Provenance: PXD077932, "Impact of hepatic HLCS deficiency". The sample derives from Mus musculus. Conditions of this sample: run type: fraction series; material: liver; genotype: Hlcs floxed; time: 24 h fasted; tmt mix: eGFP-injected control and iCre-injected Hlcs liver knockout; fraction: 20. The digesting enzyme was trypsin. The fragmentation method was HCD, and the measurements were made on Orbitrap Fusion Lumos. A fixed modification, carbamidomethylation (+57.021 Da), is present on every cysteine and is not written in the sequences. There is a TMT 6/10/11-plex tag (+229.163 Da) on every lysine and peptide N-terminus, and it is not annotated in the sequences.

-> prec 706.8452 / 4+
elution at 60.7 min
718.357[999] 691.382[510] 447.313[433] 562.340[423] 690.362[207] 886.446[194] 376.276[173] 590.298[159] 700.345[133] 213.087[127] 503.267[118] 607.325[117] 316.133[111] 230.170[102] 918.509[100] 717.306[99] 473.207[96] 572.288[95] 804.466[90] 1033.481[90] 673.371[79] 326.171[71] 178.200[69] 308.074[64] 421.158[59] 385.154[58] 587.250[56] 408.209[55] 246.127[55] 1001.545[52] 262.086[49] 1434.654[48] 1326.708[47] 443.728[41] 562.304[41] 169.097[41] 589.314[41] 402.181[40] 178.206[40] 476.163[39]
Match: DGTSQPAM[Oxidation]CLQPDIM[Oxidation]NLEDAK, probability 99%
Elemental formula: C111[13C]8H196N28[15N]2O42S3
Monoisotopic mass: 2823.3495 Da
Share of listed intensity explained: 91%
Backbone bonds with an ion: 12 of 20
Observed mass: 2823.352 Da
Stretches of unproven order: D1-T3, P6-A7, C9-Q11, P12-M15
Interpreted peaks:
718.357[999](b5) 691.382[510](y4) 447.313[433](y2) 562.340[423](y3) 690.362[207](a5) 886.446[194](b7) 376.276[173](y1) 590.298[159](b4) 700.345[133](b5-H2O) 213.087[127](int(PD)) 503.267[118](b3) 607.325[117](unknown) 316.133[111](int(PAM[Oxidation])) 230.170[102](tag ion) 918.509[100](y6) 717.306[99](int(PAM[Oxidation]CLQ)) 473.207[96](int(PDIM[Oxidation])) 572.288[95](b4-H2O) 804.466[90](y5) 1033.481[90](b8) 673.371[79](y4-H2O) 326.171[71](int(PDI)) 178.200[69](unknown) 308.074[64](int(M[Oxidation]C)) 421.158[59](int(M[Oxidation]CL)) 385.154[58](unknown) 587.250[56](int(PDIM[Oxidation]N)) 408.209[55](unknown) 246.127[55](unknown) 1001.545[52](y7-CH4SO) 262.086[49](int(M[Oxidation]N)) 1434.654[48](b11) 1326.708[47](y10-CH4SO) 443.728[41](unknown) 562.304[41](a4) 169.097[41](int(PA)) 589.314[41](unknown) 402.181[40](int(CLQ)) 178.206[40](unknown) 476.163[39](int(PAM[Oxidation]C))